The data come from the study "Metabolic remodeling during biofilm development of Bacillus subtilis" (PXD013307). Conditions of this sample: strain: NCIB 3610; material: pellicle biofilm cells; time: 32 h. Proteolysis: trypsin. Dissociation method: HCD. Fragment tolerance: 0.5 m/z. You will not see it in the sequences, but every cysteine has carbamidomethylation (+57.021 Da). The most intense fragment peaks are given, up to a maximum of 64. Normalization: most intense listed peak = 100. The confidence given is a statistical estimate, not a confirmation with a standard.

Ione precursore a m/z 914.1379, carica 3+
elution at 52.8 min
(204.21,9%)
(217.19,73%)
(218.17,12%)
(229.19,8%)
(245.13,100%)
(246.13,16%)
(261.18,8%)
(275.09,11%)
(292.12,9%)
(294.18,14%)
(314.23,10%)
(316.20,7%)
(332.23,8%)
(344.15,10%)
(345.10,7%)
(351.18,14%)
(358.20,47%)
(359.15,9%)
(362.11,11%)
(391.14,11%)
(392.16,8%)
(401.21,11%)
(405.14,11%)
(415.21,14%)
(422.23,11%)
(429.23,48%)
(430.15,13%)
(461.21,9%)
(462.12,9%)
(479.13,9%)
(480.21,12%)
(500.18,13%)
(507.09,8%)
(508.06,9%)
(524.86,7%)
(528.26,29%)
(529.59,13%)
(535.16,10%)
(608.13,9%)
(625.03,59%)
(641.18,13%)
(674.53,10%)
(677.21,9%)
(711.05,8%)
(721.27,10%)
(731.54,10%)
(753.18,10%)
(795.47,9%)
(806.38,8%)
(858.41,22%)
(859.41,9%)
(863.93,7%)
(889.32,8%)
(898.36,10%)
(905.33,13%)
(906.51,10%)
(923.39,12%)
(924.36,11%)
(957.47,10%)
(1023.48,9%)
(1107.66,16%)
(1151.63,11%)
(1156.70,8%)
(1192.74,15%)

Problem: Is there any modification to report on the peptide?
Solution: No modifications to list.

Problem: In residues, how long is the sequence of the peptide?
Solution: Residue count: 24.

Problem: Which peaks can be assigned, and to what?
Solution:
204.21,y2
351.18,y3
480.21,y4
721.27,y6
858.41,y7
957.47,y8
1151.63,y10
625.03,y11(2+)
674.53,y12(2+)
1156.70,y20(2+)
245.13,b2
358.20,b3
429.23,b4
528.26,b5
889.32,b8
795.47,b14(2+)
217.19,a2
401.21,a4
359.15,b3 isotope
430.15,b4 isotope
859.41,y7 isotope

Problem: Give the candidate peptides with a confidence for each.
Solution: PFIAVCNSYIDIVPGHVHLQEFGK (prob. 99%)

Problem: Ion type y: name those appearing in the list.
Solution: y2, y3, y4, y6, y7, y8, y10, y11, y12 and y20.

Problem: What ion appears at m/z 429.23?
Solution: You are looking at b4 at m/z 429.23, which corresponds to the first 4 residues (PFIA), charge 1+.

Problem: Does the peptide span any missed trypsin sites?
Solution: Zero missed sites.

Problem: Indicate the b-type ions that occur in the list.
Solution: b2, b3, b4, b5, b8 and b14.